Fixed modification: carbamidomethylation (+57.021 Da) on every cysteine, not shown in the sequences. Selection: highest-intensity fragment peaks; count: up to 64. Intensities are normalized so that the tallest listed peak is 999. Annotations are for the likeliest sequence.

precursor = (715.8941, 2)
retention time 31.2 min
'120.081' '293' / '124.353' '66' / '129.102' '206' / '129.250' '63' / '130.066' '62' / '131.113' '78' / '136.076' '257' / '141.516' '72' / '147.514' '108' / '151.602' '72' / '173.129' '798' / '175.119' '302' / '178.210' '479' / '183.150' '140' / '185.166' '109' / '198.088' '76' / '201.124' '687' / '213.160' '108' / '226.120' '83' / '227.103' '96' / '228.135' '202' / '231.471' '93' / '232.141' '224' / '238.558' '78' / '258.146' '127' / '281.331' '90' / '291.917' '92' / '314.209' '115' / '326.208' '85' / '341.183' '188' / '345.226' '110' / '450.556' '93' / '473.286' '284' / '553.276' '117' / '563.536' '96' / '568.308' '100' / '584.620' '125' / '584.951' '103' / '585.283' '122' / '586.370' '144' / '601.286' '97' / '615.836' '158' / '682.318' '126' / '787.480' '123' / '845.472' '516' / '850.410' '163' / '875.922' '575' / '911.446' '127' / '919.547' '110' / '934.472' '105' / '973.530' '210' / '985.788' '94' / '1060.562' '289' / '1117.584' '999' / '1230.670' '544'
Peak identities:
173.129 → a2
175.119 → y1
185.166 → VI-CO internal
201.124 → b2
213.160 → VI internal
232.141 → y2
258.146 → IGS internal
314.209 → b3
345.226 → y3
473.286 → y4
568.308 → b6-H2O
586.370 → y5
615.836 → y11++
845.472 → y7
973.530 → y8
1060.562 → y9
1117.584 → y10
1230.670 → y11
First choice: TVIGSQMQLQLGR
Confidence: 0.99
Mods: none
Monoisotopic mass: 1429.7711 Da
Precursor mass error: +1.8 ppm
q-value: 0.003
From protein: Histone-lysine N-methyltransferase SETD5 (SETD5, Q9C0A6)
Organism: Homo sapiens
Precursor neutral mass: 1429.774 Da
Order not fixed by the main ion series: T1-V2, M7-Q8

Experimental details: This sample is of Homo sapiens origin. The peptides come from proteins digested with trypsin. The spectra come from Orbitrap Fusion Lumos, and fragmentation was by HCD.